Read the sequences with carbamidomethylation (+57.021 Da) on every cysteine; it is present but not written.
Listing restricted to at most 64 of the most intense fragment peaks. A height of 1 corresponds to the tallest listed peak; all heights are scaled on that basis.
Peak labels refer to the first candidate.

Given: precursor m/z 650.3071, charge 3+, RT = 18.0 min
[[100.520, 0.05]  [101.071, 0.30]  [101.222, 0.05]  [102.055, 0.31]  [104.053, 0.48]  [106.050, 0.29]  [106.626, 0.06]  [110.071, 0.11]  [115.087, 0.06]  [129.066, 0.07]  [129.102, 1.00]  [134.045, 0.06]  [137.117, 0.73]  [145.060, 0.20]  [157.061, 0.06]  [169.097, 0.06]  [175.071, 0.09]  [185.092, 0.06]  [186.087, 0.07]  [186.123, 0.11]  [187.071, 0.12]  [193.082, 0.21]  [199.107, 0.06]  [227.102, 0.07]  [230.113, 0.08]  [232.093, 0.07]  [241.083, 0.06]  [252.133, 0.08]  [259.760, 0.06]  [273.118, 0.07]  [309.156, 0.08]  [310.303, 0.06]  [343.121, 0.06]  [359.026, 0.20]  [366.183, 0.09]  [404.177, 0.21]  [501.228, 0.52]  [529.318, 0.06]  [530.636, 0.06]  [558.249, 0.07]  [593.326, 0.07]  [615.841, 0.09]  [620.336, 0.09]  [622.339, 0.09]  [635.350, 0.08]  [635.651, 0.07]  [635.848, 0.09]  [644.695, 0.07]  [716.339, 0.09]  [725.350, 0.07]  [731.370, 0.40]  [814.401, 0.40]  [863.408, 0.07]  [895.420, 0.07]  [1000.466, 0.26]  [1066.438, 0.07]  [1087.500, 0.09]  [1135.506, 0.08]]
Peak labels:
y1 106.050
y2 193.082
y5 404.177
y6 501.228
y7 558.249
y10 814.401
y12 1000.466
y13 1087.500
b7 731.370
b7(2+) 366.183
b11 1135.506
y2-H2O 175.071
y3-H2O 232.093
b15-NH3(2+) 716.339
GPP internal 252.133
QSG internal 273.118
GPPG internal 309.156
immonium Q 101.071
immonium E 102.055
immonium M 104.053
Match: KTTQSGQMSGEGKAGPPGGSS [0.90]
Mods: none
Chemical formula: C77H129N25O32S
Cleavages seen: 9 of 20
Protein: Cleavage and polyadenylation specificity factor subunit 6 (CPSF6, Q16630)
Location: 173-193
Taxon: Homo sapiens

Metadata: The sample comes from Homo sapiens. Sample details: strain: MCF-7; material: cell lysate; method: SILAC, Q Exactive; silac pair: MCF-7 vs MCF-7 control. Note that fragmentation was by HCD.